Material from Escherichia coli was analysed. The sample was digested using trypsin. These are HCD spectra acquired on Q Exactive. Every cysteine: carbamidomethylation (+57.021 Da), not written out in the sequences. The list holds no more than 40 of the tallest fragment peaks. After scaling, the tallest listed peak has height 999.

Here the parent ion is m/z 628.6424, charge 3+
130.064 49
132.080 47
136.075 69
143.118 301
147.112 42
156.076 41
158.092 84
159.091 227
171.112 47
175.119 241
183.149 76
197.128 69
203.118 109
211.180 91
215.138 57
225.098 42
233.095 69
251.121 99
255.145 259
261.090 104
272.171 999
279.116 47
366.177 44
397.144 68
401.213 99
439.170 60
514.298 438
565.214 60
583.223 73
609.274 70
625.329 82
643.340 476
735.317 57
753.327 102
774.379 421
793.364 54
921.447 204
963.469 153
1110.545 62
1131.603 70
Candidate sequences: {"GIWN[Deamidated]HGSPLFMEIEPR": 0.95}
Precursor mass error: +0.9 ppm
Protein match: Nucleoside-specific channel-forming protein Tsx (tsx, P0A928)
Location: 90-105
Organism: Escherichia coli
Labelled peaks: 175.119 y1; 272.171 y2; 401.213 y3; 514.298 y4; 643.340 y5; 774.379 y6; 921.447 y7; 171.112 b2; 609.274 b5; 753.327 b7; 963.469 b9; 158.092 y1-NH3; 255.145 y2-NH3; 625.329 y5-H2O; 735.317 b7-H2O; 143.118 a2; 233.095 int ME-CO; 251.121 int FM-CO; 261.090 int ME; 279.116 int FM; 397.144 int N[Deamidated]HGS; 439.170 int WN[Deamidated]H; 159.091 imm. W